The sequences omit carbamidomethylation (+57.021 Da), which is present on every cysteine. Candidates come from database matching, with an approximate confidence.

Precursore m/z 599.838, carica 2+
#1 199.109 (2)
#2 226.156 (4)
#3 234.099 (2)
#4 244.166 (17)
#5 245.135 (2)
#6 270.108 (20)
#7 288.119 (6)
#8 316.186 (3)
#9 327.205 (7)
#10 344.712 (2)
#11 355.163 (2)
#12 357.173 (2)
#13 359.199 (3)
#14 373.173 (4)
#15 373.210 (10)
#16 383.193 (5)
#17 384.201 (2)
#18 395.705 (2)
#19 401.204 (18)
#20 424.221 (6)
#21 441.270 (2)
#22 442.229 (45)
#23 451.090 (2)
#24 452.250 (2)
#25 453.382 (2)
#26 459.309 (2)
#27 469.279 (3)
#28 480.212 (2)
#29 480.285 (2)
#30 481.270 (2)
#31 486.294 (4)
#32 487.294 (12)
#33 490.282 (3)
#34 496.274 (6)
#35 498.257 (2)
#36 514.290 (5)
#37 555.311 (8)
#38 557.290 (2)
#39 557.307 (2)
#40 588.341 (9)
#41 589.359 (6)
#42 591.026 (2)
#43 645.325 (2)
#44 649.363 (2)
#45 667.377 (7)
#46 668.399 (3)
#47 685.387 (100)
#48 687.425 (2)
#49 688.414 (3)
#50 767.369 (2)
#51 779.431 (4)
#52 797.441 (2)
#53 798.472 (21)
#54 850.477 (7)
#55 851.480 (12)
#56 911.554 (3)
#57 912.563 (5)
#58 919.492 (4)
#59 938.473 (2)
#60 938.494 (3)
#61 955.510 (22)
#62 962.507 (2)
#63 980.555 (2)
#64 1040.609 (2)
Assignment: GTELIPTKDPK (99%)
Modified residues: none
Molecular formula: C53H91N13O18
Theoretical neutral mass: 1197.6605 Da
Share of listed intensity explained: 74%
Backbone bonds with an ion: 8 of 10
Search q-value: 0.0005
Neutral mass: 1197.661 Da
Stretches of unproven order: G1-T2, P10-K11
Assigned peaks: {"internal-PT": 199.109, "y2-H2O+": 226.156, "y2+": 244.166, "b3-H2O+": 270.108, "b3+": 288.119, "internal-PTK": 327.205, "y3+": 359.199, "a4+": 373.210, "b4-H2O+": 383.193, "b4+": 401.204, "internal-PTKD": 442.229, "y4-H2O+": 469.279, "a5+": 486.294, "y4+": 487.294, "b5-H2O+": 496.274, "b5+": 514.290, "y5+": 588.341, "y6-H2O+": 667.377, "y6+": 685.387, "y7+": 798.472, "y8+": 911.554, "b9-NH3+": 938.473, "b9+": 955.510, "y9+": 1040.609}

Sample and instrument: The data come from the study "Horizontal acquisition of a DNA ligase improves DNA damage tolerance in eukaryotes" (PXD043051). Taxon: Adineta vaga. Sample conditions: material: whole animal soluble protein extract. The proteins had been digested by trypsin. Which instrument? timsTOF Pro.